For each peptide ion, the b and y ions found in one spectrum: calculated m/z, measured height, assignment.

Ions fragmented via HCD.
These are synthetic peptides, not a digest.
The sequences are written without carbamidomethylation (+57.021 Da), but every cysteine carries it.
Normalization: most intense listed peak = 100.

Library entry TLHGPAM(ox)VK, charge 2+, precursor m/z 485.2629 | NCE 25
147.113 2 y(1)
215.139 3 b(2)
352.198 16 b(3)
378.197 100 y(7)^2
409.219 3 b(4)
434.739 4 y(8)^2
561.307 6 y(5)
618.328 25 y(6)
724.345 1 b(7)
755.387 10 y(7)
823.413 1 b(8)

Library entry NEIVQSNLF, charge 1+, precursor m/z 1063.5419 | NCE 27
244.093 50 b(2)
279.170 4 y(2)
357.177 100 b(3)
393.213 3 y(3)
456.245 42 b(4)
480.245 6 y(4)
584.304 18 b(5)
608.304 24 y(5)
671.336 19 b(6)
707.372 11 y(6)
785.379 13 b(7)
898.463 45 b(8)

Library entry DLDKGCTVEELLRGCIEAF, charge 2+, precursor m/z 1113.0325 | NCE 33
166.086 37 y(1)
229.118 72 b(2)
237.123 21 y(2)
344.145 39 b(3)
529.262 71 b(5)
689.292 52 b(6)
765.385 20 b(13)^2
790.340 23 b(7)
852.403 72 y(7)
873.911 71 b(15)^2
889.408 32 b(8)
930.453 32 b(16)^2
941.464 91 y(16)^2
965.487 62 y(8)
994.974 99 b(17)^2
998.977 48 y(17)^2
1030.493 79 b(18)^2
1055.519 26 y(18)^2
1078.571 50 y(9)
1207.614 43 y(10)
1336.657 100 y(11)
1435.725 42 y(12)
1536.773 33 y(13)
1753.825 20 y(15)

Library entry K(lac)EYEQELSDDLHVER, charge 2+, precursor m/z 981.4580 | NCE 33
175.119 77 y(1)
304.162 28 y(2)
330.166 100 b(2)
403.230 36 y(3)
493.229 70 b(3)
540.289 45 y(4)
653.373 53 y(5)
970.459 71 y(8)
1083.543 52 y(9)